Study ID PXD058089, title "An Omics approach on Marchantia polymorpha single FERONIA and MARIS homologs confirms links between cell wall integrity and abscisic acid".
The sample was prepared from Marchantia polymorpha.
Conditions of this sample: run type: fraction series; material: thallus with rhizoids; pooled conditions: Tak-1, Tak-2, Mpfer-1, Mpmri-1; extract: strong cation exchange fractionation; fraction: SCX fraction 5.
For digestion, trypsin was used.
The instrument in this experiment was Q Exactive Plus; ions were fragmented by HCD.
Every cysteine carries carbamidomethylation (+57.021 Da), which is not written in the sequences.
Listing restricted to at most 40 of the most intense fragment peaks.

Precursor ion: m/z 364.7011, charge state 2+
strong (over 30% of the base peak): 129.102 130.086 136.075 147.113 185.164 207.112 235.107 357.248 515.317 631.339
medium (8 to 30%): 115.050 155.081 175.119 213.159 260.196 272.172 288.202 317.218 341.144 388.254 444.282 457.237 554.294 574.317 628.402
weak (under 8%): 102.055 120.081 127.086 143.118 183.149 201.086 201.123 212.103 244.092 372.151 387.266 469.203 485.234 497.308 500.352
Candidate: PGGEAGLK, almost certain, 99%
PTMs: none
Molecular formula: C31H53N9O11
Theoretical neutral mass: 727.3865 Da
Mass error: +1.6 ppm
Bond coverage: 7 of 7
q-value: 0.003
Observed mass: 727.388 Da
Cleavage: one end was not made by the enzyme
Residues whose order the peaks leave open: none
Ions assigned: 102.055 Imm-E; 127.086 a2; 129.102 y1-H2O; 130.086 y1-NH3; 147.113 y1; 155.081 b2; 212.103 b3; 244.092 GGE internal; 260.196 y2; 317.218 y3; 341.144 b4; 388.254 y4; 469.203 b6; 574.317 y6; 631.339 y7